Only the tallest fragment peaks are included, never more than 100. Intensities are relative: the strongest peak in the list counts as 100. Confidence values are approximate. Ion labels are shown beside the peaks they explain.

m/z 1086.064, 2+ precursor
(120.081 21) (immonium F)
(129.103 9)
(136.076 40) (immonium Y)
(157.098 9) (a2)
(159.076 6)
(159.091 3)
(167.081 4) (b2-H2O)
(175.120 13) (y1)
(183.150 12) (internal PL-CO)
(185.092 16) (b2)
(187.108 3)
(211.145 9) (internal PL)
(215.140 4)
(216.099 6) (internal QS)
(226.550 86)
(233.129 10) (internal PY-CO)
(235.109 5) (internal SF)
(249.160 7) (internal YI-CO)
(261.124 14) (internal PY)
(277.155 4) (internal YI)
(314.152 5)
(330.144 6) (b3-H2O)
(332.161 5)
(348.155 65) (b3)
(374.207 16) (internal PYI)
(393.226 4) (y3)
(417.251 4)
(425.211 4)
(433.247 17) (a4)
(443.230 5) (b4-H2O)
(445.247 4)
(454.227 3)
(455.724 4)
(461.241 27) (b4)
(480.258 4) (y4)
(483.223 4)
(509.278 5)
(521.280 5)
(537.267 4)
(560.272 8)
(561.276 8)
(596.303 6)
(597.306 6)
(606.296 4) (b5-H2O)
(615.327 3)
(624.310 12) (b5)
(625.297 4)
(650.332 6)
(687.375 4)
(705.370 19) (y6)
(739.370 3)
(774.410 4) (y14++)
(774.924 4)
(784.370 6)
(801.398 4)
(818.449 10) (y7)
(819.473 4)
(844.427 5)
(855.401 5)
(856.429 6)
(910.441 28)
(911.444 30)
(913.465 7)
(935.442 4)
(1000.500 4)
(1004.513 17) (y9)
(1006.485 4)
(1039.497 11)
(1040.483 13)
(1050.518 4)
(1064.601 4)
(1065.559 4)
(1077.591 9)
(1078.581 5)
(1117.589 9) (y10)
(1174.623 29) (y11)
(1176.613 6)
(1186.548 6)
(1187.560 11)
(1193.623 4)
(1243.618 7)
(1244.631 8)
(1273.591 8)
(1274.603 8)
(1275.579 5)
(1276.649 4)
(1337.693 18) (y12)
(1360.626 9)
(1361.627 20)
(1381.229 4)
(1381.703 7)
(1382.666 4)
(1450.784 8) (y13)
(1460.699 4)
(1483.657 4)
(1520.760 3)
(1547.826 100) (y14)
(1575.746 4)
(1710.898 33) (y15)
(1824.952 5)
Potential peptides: {"SPYIYPLYGLGELPQSFAR": "99%"}
Modifications: none; Formula: C104H151N23O28; Theoretical neutral mass: 2170.1099 Da; Order not fixed by the main ion series: S1-P2, G11-E12, P14-Q15, F17-A18

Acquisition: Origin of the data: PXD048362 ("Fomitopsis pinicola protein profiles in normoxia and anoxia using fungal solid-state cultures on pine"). The specimen is from Fomitopsis pinicola. Cleaved with trypsin. Instrument used: Orbitrap Exploris 480.